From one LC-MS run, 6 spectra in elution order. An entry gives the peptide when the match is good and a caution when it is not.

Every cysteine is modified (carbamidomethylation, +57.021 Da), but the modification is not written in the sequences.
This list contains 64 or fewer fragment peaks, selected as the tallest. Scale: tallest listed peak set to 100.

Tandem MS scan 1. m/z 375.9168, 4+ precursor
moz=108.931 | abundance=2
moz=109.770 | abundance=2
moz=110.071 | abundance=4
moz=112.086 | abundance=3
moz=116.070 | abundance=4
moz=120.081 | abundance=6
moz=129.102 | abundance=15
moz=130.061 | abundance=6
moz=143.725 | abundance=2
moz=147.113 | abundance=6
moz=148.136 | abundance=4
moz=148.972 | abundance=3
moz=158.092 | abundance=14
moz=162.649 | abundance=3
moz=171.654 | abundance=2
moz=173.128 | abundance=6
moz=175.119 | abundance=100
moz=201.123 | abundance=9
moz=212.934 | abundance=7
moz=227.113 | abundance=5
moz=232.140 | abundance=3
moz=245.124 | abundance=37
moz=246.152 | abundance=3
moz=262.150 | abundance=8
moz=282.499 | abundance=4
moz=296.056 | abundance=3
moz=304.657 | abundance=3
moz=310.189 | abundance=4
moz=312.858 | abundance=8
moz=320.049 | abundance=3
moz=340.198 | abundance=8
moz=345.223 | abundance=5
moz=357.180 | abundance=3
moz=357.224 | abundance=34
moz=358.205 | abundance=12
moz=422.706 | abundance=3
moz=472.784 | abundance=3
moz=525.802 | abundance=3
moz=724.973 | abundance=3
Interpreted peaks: nothing assigned
Sequence: no confident match

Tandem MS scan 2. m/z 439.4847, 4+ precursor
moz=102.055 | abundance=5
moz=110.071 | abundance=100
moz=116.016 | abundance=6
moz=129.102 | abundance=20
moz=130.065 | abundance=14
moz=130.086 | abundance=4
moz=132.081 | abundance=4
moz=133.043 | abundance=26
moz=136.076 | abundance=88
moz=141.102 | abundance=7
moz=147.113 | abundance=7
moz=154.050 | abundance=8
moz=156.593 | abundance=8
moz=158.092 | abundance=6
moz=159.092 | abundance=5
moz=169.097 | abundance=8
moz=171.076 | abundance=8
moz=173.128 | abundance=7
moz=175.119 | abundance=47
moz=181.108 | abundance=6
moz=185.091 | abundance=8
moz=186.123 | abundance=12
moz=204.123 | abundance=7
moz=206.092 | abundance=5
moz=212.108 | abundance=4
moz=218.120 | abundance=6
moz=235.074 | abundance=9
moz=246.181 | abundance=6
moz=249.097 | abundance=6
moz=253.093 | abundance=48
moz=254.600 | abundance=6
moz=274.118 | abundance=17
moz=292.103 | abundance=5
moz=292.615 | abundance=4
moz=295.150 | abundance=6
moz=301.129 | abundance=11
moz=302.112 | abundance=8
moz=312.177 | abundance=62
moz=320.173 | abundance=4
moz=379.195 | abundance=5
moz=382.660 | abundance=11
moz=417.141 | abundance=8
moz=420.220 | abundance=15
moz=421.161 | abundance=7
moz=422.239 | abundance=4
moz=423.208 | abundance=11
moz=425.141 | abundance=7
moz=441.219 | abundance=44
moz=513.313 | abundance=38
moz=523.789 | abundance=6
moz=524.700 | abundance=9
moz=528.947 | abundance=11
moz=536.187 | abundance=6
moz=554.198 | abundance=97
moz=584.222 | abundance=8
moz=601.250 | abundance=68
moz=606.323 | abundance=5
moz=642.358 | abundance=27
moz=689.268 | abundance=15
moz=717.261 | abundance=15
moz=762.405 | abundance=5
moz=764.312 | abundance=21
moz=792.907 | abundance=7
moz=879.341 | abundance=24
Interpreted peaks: nothing assigned
Sequence: not identified

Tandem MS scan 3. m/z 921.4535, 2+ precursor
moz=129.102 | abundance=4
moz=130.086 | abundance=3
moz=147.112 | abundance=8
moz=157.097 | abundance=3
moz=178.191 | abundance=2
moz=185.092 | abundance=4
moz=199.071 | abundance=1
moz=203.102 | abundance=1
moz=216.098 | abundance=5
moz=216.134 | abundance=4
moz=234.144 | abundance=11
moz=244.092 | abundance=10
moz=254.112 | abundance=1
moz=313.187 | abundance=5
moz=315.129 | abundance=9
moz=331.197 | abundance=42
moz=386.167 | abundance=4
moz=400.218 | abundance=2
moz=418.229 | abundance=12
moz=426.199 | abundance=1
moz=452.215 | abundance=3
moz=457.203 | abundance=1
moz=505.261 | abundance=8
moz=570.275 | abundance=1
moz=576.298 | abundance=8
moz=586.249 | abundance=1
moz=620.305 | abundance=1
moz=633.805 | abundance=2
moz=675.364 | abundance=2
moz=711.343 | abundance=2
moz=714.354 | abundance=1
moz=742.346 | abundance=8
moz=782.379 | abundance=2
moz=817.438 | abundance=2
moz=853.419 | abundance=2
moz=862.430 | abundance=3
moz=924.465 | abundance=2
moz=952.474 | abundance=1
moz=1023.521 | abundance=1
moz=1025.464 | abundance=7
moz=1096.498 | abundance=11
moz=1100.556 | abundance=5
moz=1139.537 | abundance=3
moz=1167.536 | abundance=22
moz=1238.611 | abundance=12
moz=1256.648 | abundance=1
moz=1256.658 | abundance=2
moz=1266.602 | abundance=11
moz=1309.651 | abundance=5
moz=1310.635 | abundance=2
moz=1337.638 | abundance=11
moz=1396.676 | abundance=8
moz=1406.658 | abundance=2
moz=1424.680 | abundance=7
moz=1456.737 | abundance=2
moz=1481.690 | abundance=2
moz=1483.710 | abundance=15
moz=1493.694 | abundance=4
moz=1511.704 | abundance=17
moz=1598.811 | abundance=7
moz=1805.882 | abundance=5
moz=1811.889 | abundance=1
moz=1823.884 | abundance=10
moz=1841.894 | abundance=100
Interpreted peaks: nothing assigned
Sequence: unassigned

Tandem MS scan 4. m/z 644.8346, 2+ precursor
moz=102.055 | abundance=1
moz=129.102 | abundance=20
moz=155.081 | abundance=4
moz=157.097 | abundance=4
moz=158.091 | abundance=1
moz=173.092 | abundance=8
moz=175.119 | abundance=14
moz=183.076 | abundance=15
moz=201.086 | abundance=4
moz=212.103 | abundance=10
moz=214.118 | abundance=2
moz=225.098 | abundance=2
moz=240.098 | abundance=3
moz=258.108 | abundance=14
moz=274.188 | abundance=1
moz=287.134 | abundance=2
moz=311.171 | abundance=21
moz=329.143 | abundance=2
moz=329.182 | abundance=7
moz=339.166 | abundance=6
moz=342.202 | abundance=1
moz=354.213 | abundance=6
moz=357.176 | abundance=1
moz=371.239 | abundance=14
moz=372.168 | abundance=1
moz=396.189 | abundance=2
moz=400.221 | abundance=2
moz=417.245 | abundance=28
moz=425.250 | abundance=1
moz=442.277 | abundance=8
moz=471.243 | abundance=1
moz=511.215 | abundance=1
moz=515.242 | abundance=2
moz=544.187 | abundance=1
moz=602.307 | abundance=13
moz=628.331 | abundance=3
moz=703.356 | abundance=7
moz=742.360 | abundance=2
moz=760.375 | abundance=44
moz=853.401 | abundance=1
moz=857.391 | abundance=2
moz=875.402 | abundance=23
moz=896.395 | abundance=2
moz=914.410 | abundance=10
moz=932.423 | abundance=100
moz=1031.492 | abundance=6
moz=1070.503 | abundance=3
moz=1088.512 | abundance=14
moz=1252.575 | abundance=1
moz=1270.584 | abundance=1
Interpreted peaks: nothing assigned
Sequence: unknown

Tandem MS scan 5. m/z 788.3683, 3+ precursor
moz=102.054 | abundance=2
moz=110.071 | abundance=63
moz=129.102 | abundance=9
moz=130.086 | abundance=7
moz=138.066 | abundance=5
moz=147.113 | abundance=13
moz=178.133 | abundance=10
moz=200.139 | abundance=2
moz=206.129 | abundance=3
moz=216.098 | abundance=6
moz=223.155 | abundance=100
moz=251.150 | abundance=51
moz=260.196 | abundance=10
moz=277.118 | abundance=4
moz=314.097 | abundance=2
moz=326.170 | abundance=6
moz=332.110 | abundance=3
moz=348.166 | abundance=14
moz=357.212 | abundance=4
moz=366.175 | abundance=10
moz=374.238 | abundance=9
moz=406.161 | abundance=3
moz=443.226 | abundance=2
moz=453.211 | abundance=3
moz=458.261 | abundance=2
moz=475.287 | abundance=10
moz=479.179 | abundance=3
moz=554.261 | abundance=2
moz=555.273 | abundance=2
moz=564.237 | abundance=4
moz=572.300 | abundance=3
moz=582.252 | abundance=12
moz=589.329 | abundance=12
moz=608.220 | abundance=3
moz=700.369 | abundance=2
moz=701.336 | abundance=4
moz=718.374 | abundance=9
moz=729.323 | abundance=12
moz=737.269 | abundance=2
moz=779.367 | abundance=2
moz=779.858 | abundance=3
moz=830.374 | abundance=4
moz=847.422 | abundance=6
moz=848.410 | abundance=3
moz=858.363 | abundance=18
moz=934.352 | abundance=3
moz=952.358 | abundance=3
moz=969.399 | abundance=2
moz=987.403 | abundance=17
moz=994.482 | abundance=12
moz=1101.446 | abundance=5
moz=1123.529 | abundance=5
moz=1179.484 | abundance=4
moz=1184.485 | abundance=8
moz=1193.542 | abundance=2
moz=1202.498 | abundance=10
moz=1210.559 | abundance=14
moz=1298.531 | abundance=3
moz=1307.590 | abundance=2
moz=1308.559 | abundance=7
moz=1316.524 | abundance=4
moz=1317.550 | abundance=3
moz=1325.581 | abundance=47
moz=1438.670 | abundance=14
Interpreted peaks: nothing assigned
Sequence: unidentified

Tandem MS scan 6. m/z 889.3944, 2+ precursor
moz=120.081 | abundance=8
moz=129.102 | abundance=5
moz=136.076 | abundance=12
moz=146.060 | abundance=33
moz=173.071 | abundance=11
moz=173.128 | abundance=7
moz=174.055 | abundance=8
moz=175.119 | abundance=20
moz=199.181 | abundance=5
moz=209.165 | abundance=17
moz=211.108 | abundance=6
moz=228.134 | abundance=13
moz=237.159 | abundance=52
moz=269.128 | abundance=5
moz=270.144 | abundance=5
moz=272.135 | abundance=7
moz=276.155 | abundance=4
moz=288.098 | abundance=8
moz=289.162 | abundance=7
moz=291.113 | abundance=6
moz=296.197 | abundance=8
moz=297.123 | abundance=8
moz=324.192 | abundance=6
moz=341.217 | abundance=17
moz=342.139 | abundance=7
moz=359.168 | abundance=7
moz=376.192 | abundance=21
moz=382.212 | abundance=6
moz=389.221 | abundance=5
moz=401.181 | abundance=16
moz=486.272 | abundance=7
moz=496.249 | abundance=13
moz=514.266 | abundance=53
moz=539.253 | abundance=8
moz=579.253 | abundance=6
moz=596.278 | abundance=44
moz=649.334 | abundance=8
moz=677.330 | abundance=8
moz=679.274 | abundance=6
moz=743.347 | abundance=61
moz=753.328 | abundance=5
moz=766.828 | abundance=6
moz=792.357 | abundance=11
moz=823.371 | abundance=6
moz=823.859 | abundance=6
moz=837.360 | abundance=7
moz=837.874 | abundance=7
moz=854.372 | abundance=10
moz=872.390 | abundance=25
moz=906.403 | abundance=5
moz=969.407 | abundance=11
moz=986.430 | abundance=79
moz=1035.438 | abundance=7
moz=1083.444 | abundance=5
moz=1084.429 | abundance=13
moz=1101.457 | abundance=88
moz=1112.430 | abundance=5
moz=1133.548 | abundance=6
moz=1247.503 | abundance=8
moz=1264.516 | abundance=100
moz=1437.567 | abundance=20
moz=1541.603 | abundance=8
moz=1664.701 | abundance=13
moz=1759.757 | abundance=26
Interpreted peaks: nothing assigned
Sequence: none found

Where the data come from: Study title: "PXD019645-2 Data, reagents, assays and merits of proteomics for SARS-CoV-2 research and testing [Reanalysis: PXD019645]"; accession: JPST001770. Protease used: trypsin. Measured on Orbitrap Fusion Lumos.